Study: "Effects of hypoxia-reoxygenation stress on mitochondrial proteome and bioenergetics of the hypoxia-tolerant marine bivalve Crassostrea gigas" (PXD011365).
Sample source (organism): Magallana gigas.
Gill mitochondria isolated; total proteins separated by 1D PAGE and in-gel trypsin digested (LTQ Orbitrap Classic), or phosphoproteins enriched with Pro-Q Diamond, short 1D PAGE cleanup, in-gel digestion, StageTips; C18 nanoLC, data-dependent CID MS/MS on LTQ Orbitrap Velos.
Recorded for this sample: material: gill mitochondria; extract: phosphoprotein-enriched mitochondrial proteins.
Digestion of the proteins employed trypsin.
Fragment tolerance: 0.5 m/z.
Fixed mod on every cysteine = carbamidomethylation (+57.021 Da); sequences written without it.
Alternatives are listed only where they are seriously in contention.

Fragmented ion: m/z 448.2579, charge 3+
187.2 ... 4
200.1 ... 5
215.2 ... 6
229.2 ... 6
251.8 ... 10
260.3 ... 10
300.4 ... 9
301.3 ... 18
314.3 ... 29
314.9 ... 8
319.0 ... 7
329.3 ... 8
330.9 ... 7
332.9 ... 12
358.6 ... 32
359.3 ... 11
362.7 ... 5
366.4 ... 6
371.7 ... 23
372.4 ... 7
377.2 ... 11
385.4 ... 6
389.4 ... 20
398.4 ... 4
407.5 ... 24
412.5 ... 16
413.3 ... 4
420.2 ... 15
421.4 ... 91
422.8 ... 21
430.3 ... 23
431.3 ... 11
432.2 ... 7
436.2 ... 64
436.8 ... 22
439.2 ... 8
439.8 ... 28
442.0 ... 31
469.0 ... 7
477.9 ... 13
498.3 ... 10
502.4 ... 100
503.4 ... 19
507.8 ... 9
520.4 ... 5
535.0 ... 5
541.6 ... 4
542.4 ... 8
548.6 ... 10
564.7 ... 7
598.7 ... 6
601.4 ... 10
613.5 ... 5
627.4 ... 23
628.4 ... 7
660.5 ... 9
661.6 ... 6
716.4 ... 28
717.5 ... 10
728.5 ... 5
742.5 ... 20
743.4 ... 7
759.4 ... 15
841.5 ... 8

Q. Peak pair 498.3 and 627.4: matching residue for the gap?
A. The peaks are 129.1 apart, matching glutamate (E) with residue mass 129.0.

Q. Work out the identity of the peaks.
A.
251.8  y4++
260.3  y2
301.3  y5++
314.3  b5++
358.6  y6++
371.7  b6++
385.4  b3
389.4  y3
412.5  b7-H2O++
421.4  b7++
442.0  parent-H2O+++
477.9  b8++
498.3  b4
502.4  y4
503.4  y4 M+1
542.4  b9++
601.4  y5
627.4  b5
628.4  b5 M+1
716.4  y6
717.5  y6 M+1
742.5  b6
743.4  b6 M+1
841.5  b7

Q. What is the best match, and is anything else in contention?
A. LRDLEDVIEIK 0.99

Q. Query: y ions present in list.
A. y2, y3, y4, y5 and y6.